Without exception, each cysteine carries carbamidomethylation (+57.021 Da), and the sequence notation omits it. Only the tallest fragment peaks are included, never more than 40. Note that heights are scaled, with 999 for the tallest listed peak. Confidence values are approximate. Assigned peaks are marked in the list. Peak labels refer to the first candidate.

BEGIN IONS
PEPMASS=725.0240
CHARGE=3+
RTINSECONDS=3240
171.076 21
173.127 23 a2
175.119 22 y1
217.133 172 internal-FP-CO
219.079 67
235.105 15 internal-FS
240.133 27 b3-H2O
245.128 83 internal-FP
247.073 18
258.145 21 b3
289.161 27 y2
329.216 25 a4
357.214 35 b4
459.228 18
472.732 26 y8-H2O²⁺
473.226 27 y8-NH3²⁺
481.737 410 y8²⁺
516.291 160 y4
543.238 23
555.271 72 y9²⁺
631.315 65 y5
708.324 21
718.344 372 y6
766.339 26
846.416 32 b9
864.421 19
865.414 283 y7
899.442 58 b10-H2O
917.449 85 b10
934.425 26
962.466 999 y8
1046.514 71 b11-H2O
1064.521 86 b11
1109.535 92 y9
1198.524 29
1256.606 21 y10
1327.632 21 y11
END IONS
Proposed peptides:
#1 LSGVSLSSDAFFPFSDNINR, probability 99%
Mods: none
Theoretical neutral mass: 2172.0487 Da
Mass error: +0.7 ppm
Matched intensity: 93%
Organism: Nezara viridula
Order not shown by the fragments: L1-G3, S5-D9, N17-I18

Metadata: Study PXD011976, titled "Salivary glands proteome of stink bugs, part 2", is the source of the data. Sampled organism(s): Nezara viridula. The sample: material: salivary glands; sex and stage: mature female; extract: soluble protein extract, trypsin digest. Protein cleavage by trypsin. Instrument of acquisition: Q Exactive Plus.